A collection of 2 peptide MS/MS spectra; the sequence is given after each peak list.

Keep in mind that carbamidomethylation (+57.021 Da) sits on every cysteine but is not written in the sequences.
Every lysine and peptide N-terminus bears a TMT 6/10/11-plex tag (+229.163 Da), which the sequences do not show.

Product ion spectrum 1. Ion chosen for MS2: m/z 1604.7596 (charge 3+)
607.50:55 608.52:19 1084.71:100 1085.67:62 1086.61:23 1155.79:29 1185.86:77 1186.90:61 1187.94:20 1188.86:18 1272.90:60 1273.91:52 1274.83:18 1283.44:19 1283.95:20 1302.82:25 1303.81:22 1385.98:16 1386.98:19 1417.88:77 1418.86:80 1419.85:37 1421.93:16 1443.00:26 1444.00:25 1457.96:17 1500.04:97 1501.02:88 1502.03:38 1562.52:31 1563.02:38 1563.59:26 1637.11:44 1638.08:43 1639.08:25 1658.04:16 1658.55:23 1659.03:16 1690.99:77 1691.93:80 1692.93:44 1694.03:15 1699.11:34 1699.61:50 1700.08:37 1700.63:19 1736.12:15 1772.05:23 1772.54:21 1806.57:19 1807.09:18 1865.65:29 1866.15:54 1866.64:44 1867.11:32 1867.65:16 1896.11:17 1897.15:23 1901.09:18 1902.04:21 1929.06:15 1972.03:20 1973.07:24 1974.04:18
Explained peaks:
1185.86: y10
1272.90: y11 +S
1385.98: y12 +L
1443.00: y13 +G
1500.04: y14 +G
1637.11: y15 +H
1736.12: y16 +V
1896.11: y17 +C
607.50: b3 +VYD
1084.71: b7
1155.79: b8 +A
1302.82: b9 +F
1417.88: b10 +D
1690.99: b12 +CL
1901.09: b14 +PL
1972.03: b15 +A
608.52: b3 M+1
1085.67: b7 M+1
1186.90: y10 M+1
1273.91: y11 M+1
1303.81: b9 M+1
1418.86: b10 M+1
1444.00: y13 M+1
1501.02: y14 M+1
1638.08: y15 M+1
1691.93: b12 M+1
1897.15: y17 M+1
1902.04: b14 M+1
1973.07: b15 M+1
Best candidate: VYDACMDAFDCLPLAALMNQQFLCVHGGLSPEINTLDDIR
Estimated confidence: strong, 90%
Also possible: none
Chemical formula: C206[13C]4H328N53[15N]O65S5
Monoisotopic mass: 4811.2729 Da
Residues the ladder does not order: V1-D3, A4-D7, C11-L12, P13-L14, A16-L23, P31-R40

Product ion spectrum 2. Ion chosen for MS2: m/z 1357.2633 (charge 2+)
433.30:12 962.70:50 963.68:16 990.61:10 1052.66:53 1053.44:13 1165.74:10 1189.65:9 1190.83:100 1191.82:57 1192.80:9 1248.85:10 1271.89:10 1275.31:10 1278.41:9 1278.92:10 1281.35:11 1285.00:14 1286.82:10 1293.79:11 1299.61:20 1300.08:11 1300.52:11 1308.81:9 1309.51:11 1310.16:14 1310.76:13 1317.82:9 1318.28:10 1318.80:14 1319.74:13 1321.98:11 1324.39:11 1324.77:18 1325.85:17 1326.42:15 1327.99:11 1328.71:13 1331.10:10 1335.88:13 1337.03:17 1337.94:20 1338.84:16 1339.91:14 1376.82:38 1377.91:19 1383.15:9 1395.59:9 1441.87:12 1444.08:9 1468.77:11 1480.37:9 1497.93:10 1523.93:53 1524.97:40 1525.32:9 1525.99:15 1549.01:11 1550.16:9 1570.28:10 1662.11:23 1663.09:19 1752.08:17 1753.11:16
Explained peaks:
433.30: y2 +GK
1052.66: y7
1165.74: y8 +L
1376.82: y10 +PN
1523.93: y11 +F
1752.08: y13 +LD
990.61: y15 2+ +LD
962.70: b4
1190.83: b6 +LD
1337.94: b7 +F
1549.01: b9 +PN
1662.11: b10 +L
963.68: b4 M+1
1191.82: b6 M+1
1338.84: b7 M+1
1377.91: y10 M+1
1524.97: y11 M+1
1550.16: b9 M+1
1663.09: b10 M+1
1753.11: y13 M+1
Best candidate: FKLDLDFPNLPYLMDGK
Estimated confidence: strong, 90%
Also possible: none
Chemical formula: C120[13C]12H204N23[15N]3O32S
Monoisotopic mass: 2712.5169 Da
Residues the ladder does not order: F1-K2, L3-D4, L5-D6, P8-N9, P11-D15, G16-K17

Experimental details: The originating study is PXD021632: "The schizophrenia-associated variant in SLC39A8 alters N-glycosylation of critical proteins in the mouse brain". The sample is from Mus musculus. The study asks whether the schizophrenia-associated A391T variant of the manganese transporter SLC39A8 changes protein N-glycosylation in the brain, using homozygous knock-in mice compared with wild type. Cortex N-glycopeptides from several mice were enriched, TMT-labelled, pooled and fractionated by high-pH reversed phase. These runs are fractions of one multiplexed pool. The enzyme used for digestion was trypsin. The mass spectrometer used was Orbitrap Fusion Lumos, with CID as the fragmentation method. Fragment masses are of low resolution, good to about 0.5 m/z.